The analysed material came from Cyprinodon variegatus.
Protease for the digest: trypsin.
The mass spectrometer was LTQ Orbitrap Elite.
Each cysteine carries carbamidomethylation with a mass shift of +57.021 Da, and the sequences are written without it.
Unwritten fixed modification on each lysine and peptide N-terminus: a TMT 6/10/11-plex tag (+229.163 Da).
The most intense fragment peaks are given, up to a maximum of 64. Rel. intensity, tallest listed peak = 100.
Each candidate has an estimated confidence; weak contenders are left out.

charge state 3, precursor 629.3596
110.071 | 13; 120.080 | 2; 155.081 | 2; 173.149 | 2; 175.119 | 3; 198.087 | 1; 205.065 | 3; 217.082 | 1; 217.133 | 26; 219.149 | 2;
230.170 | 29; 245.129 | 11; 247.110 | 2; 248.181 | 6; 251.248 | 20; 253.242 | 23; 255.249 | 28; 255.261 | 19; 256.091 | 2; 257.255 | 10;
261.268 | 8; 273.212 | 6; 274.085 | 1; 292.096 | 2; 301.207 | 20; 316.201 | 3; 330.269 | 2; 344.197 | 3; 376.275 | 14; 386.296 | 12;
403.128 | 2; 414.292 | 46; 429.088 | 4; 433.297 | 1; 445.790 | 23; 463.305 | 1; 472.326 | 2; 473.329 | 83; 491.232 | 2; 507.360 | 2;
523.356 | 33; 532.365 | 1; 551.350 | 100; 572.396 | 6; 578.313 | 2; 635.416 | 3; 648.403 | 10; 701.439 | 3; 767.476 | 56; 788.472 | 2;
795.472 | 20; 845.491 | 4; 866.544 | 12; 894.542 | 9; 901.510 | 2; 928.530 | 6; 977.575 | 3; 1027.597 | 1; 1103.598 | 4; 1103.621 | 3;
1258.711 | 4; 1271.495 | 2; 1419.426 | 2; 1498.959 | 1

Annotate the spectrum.
y1 +K at 376.275, y2 +P at 473.329, y3 +V at 572.396, y4 +E at 701.439, y5 +S at 788.472, y6 +G at 845.491, b1 +A at 301.207, b2 +L at 414.292, b3 +H at 551.350, b4 +P at 648.403, b5 +F at 795.472, b6 +V at 894.542, y7-CH4SO at 928.530, y8-CH4SO at 1027.597, b7-CH4SO at 977.575, a1 at 273.212, a2 at 386.296, a3 at 523.356, a5 at 767.476, a6 at 866.544, M(+15.99)G internal at 205.065, SE internal at 217.082, PF-CO internal at 217.133, PF internal at 245.129, VM(+15.99) internal at 247.110, M(+15.99)GS-H2O internal at 274.085, M(+15.99)GS internal at 292.096, PFV internal at 344.197, PFVM(+15.99) internal at 491.232, H immonium at 110.071, F immonium at 120.080, whole tag at 230.170

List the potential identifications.
ALHPFVM(+15.99)GSEVPK
Estimated probability: 99%

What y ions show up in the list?
y1, y2, y3, y4, y5 and y6.

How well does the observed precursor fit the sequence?
Computed m/z 629.3585, giving +1.7 ppm error.